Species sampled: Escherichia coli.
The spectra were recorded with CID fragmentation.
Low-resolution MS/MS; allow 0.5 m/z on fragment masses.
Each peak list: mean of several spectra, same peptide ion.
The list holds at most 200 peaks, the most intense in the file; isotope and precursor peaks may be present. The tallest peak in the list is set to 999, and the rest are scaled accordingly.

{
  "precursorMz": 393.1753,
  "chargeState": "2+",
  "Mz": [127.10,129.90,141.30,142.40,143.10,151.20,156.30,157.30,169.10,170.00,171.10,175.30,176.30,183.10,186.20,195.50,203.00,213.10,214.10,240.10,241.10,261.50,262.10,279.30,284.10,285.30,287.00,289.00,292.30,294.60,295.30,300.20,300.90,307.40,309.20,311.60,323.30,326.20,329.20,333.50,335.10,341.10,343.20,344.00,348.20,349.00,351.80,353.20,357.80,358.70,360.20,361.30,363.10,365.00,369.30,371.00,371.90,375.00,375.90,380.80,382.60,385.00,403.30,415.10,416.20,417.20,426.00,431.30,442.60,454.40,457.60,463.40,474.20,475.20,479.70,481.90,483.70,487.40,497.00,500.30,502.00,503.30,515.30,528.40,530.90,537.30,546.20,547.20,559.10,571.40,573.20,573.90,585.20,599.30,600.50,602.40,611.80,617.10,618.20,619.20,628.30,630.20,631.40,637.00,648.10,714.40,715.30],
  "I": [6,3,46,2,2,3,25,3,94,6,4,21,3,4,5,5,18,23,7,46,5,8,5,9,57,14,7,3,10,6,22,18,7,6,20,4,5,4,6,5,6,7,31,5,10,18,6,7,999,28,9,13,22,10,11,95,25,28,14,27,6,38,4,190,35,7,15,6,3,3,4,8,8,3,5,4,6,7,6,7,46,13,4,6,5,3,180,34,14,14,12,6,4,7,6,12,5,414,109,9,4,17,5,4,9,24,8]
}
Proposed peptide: APAMMAGH, very high, 99%
Elemental formula: C32H52N10O9S2
Monoisotopic mass: 784.3360 Da
Matched intensity: 72%
Backbone bonds with an ion: 6 of 7
From protein: Malonyl CoA-acyl carrier protein transacylase (fabD, P0AAI9)
Order taken from the database: G7-H8
Peaks accounted for: 169.10 [b2]; 213.10 [y2]; 240.10 [b3]; 284.10 [y3]; 343.20 [a4]; 357.80 [y7^2]; 371.00 [b4]; 371.90 [b4 M+1]; 415.10 [y4]; 416.20 [y4 M+1]; 546.20 [y5]; 547.20 [y5 M+1]; 617.10 [y6]; 618.20 [y6 M+1]; 714.40 [y7]; 715.30 [y7 M+1]